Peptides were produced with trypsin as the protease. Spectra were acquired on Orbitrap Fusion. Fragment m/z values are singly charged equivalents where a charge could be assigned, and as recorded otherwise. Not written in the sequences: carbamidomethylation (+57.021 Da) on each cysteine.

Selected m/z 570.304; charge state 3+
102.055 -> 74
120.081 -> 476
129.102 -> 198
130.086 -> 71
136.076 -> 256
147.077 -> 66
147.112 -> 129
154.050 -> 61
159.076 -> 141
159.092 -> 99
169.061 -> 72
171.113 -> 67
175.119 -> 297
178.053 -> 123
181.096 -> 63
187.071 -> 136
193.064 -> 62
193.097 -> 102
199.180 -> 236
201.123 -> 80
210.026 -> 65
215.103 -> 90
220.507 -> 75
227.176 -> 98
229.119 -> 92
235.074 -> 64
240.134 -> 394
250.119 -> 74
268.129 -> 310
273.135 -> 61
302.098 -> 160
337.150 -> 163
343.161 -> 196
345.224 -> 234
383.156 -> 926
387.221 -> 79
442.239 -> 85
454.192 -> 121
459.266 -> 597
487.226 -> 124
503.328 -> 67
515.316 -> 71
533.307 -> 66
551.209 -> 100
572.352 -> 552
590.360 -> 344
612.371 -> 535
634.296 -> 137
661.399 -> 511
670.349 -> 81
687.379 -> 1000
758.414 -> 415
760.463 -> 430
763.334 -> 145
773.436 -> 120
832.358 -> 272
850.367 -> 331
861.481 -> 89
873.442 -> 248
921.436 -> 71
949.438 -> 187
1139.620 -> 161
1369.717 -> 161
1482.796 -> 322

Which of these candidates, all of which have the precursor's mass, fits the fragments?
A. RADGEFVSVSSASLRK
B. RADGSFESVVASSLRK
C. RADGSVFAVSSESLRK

RADGSFESVVASSLRK, candidate B. Tally of matched b and y ions: 3 for A, 10 for B and 3 for C.

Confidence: very high
Marked peaks:
Imm-E	102.055
Imm-F	120.081
y1-H2O+	129.102
y1-NH3+	130.086
y1+	147.112
b5+	487.226
y4+	503.328
y5-H2O+	572.352
y5+	590.360
b6+	634.296
y6+	661.399
y7+	760.463
b7+	763.334
b8-H2O+	832.358
b8+	850.367
a9+	921.436
b9+	949.438